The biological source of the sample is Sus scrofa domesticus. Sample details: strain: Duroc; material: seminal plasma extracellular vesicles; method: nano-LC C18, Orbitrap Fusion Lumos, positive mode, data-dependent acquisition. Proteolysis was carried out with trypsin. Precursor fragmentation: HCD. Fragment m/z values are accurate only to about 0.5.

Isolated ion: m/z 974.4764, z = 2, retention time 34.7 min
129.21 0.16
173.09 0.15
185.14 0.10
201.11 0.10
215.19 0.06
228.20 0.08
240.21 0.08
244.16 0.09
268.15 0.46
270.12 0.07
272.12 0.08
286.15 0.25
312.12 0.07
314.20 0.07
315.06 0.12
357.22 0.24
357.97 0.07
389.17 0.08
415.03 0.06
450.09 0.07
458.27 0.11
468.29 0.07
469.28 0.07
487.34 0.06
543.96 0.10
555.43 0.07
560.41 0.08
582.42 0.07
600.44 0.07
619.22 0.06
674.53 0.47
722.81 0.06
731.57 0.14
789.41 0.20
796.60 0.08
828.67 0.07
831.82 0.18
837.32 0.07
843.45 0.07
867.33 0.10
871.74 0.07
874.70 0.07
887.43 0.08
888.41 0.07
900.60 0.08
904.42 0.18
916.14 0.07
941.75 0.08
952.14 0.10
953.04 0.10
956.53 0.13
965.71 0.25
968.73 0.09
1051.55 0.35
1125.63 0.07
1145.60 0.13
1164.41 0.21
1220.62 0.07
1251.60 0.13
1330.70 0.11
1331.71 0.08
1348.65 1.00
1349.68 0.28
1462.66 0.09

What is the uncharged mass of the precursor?
By the relation M = (m/z − 1.00728) × 2, M is 1946.938 Da.

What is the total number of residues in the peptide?
Residues: 18.

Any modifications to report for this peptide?
No modifications to list.

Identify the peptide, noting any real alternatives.
ATLAENPSLFDDREGKGQ
Reliability: 0.99
Alternatives: none

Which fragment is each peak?
y(12) 1348.65
y(6) 674.53
b(3)-H2O 268.15
y(9) 1051.55
y(12) M+1 1349.68
prec-H2O^2+ 965.71
b(3) 286.15
b(4) 357.22
y(7) 789.41
y(8) 904.42
y(15)^2+ 831.82
b(2) 173.09
y(11) 1251.60
a(5) 458.27
y(12)-H2O 1330.70
y(13) 1462.66
y(14)^2+ 796.60
y(12)-H2O M+1 1331.71
y(4) 389.17
y(8)-NH3 887.43
b(5)-NH3 469.28
y(3)-H2O 314.20
b(6) 600.44
b(6)-H2O 582.42
b(5)-H2O 468.29
y(13)-H2O^2+ 722.81

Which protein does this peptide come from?
Proline rich 15 like (PRR15L, A0A8D0JLX6), residues 83 to 100.